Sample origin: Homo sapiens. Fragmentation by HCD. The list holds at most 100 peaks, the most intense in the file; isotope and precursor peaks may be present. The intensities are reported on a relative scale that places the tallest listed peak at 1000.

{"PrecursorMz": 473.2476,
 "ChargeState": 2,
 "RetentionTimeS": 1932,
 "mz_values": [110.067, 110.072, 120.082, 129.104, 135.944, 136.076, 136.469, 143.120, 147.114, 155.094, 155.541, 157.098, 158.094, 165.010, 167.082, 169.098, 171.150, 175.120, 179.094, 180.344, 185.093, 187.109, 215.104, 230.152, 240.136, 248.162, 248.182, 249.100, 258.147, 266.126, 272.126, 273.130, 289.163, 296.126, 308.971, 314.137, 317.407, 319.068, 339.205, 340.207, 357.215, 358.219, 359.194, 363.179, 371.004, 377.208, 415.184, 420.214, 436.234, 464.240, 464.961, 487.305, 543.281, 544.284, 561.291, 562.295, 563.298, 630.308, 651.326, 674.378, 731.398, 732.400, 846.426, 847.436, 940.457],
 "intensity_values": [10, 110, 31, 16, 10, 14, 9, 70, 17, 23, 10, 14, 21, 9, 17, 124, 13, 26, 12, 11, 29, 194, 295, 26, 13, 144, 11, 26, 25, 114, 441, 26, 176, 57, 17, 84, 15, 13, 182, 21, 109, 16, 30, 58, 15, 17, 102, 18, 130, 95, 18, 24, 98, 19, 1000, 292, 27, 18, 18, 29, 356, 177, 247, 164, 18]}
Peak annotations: 147.114: y1, 248.162: y2, 377.208: y3, 464.240: y4, 561.291: y5, 674.378: y6, 731.398: y7, 846.426: y8, 215.104: b2, 272.126: b3, 129.104: y1-H2O, 230.152: y2-H2O, 359.194: y3-H2O, 543.281: y5-H2O, 187.109: a2, 157.098: int(PS-CO), 167.082: int(PS-H2O), 185.093: int(PS), 296.126: int(PSE-H2O), 314.137: int(PSE), 415.184: int(PSET), 273.130: b3+i, 544.284: y5-H2O+i, 562.295: y5+i, 563.298: y5+2i, 732.400: y7+i, 847.436: y8+i
Assignment: VDGLPSETK
Confidence: 0.99
Modifications: none
Molecular formula: C40H68N10O16
Monoisotopic mass: 944.4815 Da
Bonds covered: 8 of 8
Protein: NEDD4-like E3 ubiquitin-protein ligase WWP2 (WWP2, O00308)
Order not shown by the fragments: none